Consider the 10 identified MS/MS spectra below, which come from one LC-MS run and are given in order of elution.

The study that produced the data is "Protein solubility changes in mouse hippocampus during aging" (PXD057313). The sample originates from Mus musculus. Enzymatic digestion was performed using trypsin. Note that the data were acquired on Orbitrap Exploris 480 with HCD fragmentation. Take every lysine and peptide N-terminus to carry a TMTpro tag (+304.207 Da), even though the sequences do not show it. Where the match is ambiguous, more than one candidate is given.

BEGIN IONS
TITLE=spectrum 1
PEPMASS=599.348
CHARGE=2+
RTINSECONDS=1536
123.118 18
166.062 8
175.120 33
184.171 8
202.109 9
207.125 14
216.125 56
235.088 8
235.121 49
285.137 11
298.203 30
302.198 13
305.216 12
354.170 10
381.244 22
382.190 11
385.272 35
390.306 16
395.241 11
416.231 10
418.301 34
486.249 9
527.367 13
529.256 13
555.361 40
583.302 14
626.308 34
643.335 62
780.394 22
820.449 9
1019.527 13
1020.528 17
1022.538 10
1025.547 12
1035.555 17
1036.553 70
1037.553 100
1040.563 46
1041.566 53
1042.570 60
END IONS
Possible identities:
1. LHPHFSR, 98%
Chemical formula: C49[13C]7H85N15[15N]2O12 | Calculated mass: 1196.6739 Da | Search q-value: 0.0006 | Measured neutral mass: 1196.681 Da
Fragment matches: {"175.120": "y1", "305.216": "tag ion", "382.190": "y6-NH3++", "390.306": "a1", "395.241": "b4++", "418.301": "b1", "527.367": "a2", "529.256": "y4-NH3", "555.361": "b2", "626.308": "y5-NH3", "643.335": "y5", "780.394": "y6"}

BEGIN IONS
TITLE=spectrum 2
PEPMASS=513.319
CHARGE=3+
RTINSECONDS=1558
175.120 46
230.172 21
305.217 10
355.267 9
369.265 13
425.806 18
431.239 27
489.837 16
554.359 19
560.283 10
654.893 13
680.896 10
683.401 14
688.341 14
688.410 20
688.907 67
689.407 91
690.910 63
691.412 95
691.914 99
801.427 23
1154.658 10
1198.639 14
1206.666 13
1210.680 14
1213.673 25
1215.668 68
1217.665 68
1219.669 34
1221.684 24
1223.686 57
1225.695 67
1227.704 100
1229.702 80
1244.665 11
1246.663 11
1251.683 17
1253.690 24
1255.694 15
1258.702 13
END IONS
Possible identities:
1. KLQEQQR, 90%
Chemical formula: C54[13C]14H118N16[15N]4O19 | Calculated mass: 1536.9233 Da | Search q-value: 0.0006 | Measured neutral mass: 1536.935 Da
Fragment matches: {"175.120": "y1", "305.217": "tag ion", "369.265": "b1++", "425.806": "b2++", "431.239": "y3", "489.837": "b3++", "554.359": "b4++", "560.283": "y4", "688.341": "y5", "801.427": "y6"}

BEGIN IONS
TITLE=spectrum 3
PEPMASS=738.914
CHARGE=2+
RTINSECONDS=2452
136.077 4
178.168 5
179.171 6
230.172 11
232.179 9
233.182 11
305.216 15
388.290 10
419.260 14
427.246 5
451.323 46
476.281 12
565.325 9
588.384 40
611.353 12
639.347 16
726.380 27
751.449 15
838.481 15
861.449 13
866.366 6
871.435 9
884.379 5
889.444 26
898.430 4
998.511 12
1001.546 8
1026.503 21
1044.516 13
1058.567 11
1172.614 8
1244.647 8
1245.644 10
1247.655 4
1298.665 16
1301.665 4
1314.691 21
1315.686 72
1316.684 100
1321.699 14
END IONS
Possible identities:
1. NGYSYHK, 99%
Chemical formula: C55[13C]14H103N13[15N]4O18 | Calculated mass: 1475.8018 Da | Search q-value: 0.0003 | Measured neutral mass: 1475.813 Da
Fragment matches: {"136.077": "immonium Y", "305.216": "tag ion", "419.260": "b1", "451.323": "y1", "476.281": "b2", "588.384": "y2", "611.353": "a3", "639.347": "b3", "726.380": "b4", "751.449": "y3", "838.481": "y4", "861.449": "a5", "871.435": "b5-H2O", "889.444": "b5", "998.511": "a6", "1001.546": "y5", "1026.503": "b6", "1058.567": "y6"}

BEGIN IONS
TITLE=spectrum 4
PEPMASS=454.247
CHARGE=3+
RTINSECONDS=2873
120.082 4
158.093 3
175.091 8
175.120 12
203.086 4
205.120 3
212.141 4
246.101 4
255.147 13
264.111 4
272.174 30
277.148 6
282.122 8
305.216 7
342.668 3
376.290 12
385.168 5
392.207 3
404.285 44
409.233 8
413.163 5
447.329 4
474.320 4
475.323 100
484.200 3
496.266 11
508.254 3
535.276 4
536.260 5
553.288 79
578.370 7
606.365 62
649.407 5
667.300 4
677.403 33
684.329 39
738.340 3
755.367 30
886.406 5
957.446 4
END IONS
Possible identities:
1. VAMAMGSHPR, 99%
Chemical formula: C51[13C]7H98N16[15N]2O15S2 | Calculated mass: 1359.7076 Da | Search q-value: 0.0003 | Measured neutral mass: 1359.719 Da
Fragment matches: {"158.093": "y1-NH3", "175.091": "int(AM-CO)", "175.120": "y1", "203.086": "int(AM)", "205.120": "y3++", "255.147": "y2-NH3", "264.111": "int(GSH-H2O)", "272.174": "y2", "277.148": "y5++", "282.122": "int(GSH)", "305.216": "tag ion", "342.668": "y6++", "376.290": "a1", "392.207": "y3-NH3", "404.285": "b1", "409.233": "y3", "413.163": "int(MGSH)", "447.329": "a2", "475.323": "b2", "496.266": "y4", "535.276": "y5-H2O", "536.260": "y5-NH3", "553.288": "y5", "578.370": "a3", "606.365": "b3", "649.407": "a4", "667.300": "y6-NH3", "677.403": "b4", "684.329": "y6", "738.340": "y7-NH3", "755.367": "y7", "886.406": "y8", "957.446": "y9"}

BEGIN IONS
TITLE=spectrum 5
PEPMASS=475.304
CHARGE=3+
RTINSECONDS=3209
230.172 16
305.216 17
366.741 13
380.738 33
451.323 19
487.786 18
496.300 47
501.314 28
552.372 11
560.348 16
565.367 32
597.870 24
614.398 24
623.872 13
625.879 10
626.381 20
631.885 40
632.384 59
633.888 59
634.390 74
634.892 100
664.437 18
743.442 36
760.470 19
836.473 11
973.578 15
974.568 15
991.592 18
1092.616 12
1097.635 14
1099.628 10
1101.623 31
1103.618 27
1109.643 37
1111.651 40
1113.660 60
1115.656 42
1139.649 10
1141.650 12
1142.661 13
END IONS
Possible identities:
1. RGLEVNK, 95%
Chemical formula: C50[13C]14H112N14[15N]4O17 | Calculated mass: 1422.8804 Da | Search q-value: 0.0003 | Measured neutral mass: 1422.890 Da
Fragment matches: {"305.216": "tag ion", "380.738": "b4++", "451.323": "y1", "501.314": "b2-NH3", "565.367": "y2", "614.398": "b3-NH3", "664.437": "y3", "743.442": "b4-NH3", "760.470": "b4", "973.578": "b6"}

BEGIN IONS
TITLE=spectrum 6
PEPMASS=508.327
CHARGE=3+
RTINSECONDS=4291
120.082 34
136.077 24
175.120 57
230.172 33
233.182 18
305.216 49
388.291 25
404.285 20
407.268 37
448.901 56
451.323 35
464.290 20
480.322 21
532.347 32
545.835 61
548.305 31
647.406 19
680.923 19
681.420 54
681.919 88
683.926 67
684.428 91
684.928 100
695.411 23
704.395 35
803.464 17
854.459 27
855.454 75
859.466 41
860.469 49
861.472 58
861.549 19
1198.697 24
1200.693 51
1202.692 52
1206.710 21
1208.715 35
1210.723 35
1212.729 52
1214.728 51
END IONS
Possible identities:
1. NEVGVLRK, 90%
Chemical formula: C55[13C]14H121N15[15N]4O18 | Calculated mass: 1521.9488 Da | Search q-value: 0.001 | Measured neutral mass: 1521.959 Da
Fragment matches: {"305.216": "tag ion", "451.323": "y1", "548.305": "b2", "704.395": "b4", "803.464": "b5"}

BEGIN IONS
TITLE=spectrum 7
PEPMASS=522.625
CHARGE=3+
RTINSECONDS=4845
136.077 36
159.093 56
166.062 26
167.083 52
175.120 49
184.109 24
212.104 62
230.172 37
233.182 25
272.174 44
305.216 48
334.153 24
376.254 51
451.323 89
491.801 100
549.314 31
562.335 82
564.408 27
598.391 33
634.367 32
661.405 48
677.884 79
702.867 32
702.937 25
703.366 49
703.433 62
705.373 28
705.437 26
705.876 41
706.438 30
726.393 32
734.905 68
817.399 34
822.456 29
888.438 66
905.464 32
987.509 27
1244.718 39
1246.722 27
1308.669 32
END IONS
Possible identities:
1. AWVANYERPR, 99%
Chemical formula: C65[13C]7H109N19[15N]2O18 | Calculated mass: 1564.8435 Da | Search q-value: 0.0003 | Measured neutral mass: 1564.853 Da
Fragment matches: {"136.077": "immonium Y", "159.093": "immonium W", "175.120": "y1", "272.174": "y2", "305.216": "tag ion", "376.254": "b1", "562.335": "b2", "661.405": "b3", "817.399": "y6-NH3", "888.438": "y7-NH3", "905.464": "y7", "987.509": "y8-NH3"}

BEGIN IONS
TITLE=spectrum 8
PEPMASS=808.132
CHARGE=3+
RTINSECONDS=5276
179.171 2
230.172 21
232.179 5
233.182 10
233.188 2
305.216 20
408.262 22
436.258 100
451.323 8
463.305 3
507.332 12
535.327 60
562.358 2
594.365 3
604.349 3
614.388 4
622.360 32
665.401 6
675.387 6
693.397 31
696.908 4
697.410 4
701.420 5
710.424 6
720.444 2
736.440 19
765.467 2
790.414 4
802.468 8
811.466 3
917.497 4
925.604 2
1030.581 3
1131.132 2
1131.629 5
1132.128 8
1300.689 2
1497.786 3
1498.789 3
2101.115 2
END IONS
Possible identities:
1. SKTPTGPDLDTSYK, 90%
Chemical formula: C89[13C]21H179N19[15N]6O34 | Calculated mass: 2421.3573 Da | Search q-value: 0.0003 | Measured neutral mass: 2421.374 Da
Fragment matches: {"305.216": "tag ion", "451.323": "y1", "463.305": "b3++", "562.358": "b5++", "614.388": "y2", "696.908": "b8++", "697.410": "b8++ isotope", "701.420": "y3", "802.468": "y4", "917.497": "y5", "925.604": "b3", "1030.581": "y6", "1497.786": "y11", "1498.789": "y11 isotope"}

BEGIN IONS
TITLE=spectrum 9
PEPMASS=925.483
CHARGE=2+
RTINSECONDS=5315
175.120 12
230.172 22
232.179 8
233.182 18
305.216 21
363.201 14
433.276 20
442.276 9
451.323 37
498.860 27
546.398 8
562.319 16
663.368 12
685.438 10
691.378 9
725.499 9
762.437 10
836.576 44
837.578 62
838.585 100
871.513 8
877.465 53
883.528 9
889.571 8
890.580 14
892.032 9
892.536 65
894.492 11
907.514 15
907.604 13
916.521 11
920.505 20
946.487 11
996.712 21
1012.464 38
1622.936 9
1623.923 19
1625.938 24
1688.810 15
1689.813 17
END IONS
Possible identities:
1. HAVTVSYFYDSTR, 90%
Chemical formula: C78[13C]7H125N19[15N]2O25 | Calculated mass: 1848.9331 Da | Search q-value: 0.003 | Measured neutral mass: 1848.951 Da
Fragment matches: {"175.120": "y1", "305.216": "tag ion", "363.201": "y3", "442.276": "b1"}

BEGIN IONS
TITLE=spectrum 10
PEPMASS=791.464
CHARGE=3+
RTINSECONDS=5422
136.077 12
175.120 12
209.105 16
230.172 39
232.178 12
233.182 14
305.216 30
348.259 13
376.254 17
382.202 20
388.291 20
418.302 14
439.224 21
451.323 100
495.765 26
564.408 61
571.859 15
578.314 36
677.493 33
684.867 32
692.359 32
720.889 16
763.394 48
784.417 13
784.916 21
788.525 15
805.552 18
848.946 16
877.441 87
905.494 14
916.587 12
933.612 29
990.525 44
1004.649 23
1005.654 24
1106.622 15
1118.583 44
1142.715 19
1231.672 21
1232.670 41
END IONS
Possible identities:
1. ASDGGANIQLHAQQLLK, 99%
Chemical formula: C91[13C]14H176N26[15N]4O31 | Calculated mass: 2371.3469 Da | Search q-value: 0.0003 | Measured neutral mass: 2371.370 Da
Fragment matches: {"209.105": "int(HA)", "305.216": "tag ion", "348.259": "a1", "376.254": "b1", "451.323": "y1", "564.408": "y2", "578.314": "b3", "677.493": "y3", "684.867": "b11++", "692.359": "b5", "763.394": "b6", "784.417": "b13++", "784.916": "b13++ isotope", "788.525": "y4-NH3", "805.552": "y4", "877.441": "b7", "916.587": "y5-NH3", "933.612": "y5", "990.525": "b8", "1004.649": "y6", "1005.654": "y6 isotope", "1118.583": "b9", "1231.672": "b10"}